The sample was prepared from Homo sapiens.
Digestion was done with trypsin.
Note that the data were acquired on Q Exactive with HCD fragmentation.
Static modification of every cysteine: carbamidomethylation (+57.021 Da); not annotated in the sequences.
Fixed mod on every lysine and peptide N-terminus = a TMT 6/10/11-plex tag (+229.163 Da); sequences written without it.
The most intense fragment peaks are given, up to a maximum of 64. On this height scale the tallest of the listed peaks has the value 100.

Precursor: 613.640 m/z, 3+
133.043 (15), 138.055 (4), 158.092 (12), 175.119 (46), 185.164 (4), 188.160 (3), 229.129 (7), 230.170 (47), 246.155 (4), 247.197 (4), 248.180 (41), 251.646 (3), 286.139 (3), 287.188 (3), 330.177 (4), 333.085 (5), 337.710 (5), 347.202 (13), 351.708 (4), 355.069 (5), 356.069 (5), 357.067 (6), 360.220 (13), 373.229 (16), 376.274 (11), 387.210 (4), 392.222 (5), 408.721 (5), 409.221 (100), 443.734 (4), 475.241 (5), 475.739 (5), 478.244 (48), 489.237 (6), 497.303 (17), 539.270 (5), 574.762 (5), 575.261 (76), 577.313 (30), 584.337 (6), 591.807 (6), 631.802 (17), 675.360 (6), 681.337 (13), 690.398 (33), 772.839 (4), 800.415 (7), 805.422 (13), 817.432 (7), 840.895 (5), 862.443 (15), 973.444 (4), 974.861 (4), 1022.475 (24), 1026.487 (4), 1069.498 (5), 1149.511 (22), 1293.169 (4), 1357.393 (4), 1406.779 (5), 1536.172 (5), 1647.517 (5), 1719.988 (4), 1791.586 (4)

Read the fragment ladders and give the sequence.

Since the precursor at m/z 613.640 has charge 3+, its neutral mass is 1837.898 Da.

Starting from water plus a proton (19.018), the y series reads from the C-terminus:
y1 175.119: +156.101 = R
y2 246.155: +71.036 = A
y3 347.202: +101.047 = T
y4 478.244: +131.042 = M
y5 577.313: +99.069 = V
y6 690.398: +113.085 = L/I
y7 805.422: +115.024 = D
y8 862.443: +57.021 = G
y9 1022.475: +160.032 = C(+57.02)
End of the y ladder to MH+: 816.43 = an unresolved gap

From a start of one proton (1.007), the b ions read from the N-terminal end:
b? 817.432: +816.425 = an unresolved gap
b? 1149.511: +332.079 = an unresolved gap

From these steps alone: (816.425 Da)CGDLVMTAR. Mass does not tell L from I, so L stands for either.

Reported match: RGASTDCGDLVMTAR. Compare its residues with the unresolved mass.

[TMT6plex]-RGASTD accounts for the 816.425 gap (calc. 816.429).
Peptide mass: 1837.898 Da (calculated).

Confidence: high
Peak annotations:
175.119,y1
246.155,y2
347.202,y3
478.244,y4
577.313,y5
690.398,y6
805.422,y7
862.443,y8
1022.475,y9
351.708,b5++
817.432,b6
409.221,b6++
489.237,b7++
1149.511,b9
575.261,b9++
631.802,b10++
681.337,b11++
158.092,y1-NH3
229.129,y2-NH3
330.177,y3-NH3
497.303,b3-NH3
584.337,b4-NH3
800.415,b6-NH3
286.139,internal GDL
333.085,internal DCG
133.043,imm C(cam)
230.170,intact tag